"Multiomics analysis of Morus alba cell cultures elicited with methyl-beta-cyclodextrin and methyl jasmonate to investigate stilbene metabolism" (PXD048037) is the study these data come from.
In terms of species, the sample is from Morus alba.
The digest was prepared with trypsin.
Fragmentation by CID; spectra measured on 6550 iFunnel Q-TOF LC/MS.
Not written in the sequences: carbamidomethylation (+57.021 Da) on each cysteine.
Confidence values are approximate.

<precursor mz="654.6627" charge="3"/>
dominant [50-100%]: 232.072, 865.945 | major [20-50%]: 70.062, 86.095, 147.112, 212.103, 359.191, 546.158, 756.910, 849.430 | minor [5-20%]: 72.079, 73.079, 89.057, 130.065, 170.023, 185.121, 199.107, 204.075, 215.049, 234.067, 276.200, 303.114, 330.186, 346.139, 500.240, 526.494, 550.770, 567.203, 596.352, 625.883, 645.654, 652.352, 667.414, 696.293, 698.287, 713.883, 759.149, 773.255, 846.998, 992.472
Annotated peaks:
- 147.112: y1 +K
- 756.910: y14^2+
- 865.945: y16^2+ +AF
- 232.072: b2 +AC
- 303.114: b3 +A
- 130.065: y2-NH3^2+
- 204.075: a2
- 86.095: imm. L/I
Best hit: ACAFSEDTHLLLTGGLEK, low, 60%
Measured neutral mass: 1960.966 Da